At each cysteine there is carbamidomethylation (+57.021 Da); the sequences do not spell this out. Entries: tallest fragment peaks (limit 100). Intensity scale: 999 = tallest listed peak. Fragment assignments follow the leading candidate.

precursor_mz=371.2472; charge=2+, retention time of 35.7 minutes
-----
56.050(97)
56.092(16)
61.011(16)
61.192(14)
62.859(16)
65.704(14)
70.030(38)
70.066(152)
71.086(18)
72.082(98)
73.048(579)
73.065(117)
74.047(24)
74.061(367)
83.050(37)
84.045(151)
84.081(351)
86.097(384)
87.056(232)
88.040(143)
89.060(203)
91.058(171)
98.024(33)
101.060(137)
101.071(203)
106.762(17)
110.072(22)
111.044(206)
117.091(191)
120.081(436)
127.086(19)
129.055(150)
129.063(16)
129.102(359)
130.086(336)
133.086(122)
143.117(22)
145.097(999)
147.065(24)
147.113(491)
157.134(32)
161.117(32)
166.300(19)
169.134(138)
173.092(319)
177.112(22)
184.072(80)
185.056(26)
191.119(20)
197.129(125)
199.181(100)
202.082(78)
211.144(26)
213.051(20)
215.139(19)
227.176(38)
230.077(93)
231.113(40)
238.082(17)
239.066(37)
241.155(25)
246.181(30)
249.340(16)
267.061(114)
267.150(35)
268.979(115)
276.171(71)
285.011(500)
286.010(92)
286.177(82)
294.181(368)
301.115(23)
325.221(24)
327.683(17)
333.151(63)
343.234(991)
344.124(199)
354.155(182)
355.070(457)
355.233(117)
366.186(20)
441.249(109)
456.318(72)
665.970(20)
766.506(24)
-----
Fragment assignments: 147.113: y1 +K; 246.181: y2 +V; 343.234: y3 +P; 456.318: y4 +I; 173.092: b2 +TA; 286.177: b3 +L; 129.102: y1-H2O; 130.086: y1-NH3; 325.221: y3-H2O; 74.061: a1; 145.097: a2; 70.066: imm. P; 72.082: imm. V; 84.081: imm. K-NH3; 86.097: imm. L/I
Interpretation: TALIPVK, probability 0.95
Mods: none
Calculated monoisotopic mass: 740.4796 Da
Precursor error: +0.3 ppm
Protein's organism: Helicobacter pylori
Precursor neutral mass: 740.480 Da
Order taken from the database: T1-A2

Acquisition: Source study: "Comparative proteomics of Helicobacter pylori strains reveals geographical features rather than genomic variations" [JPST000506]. The protein sample was treated with trypsin for digestion.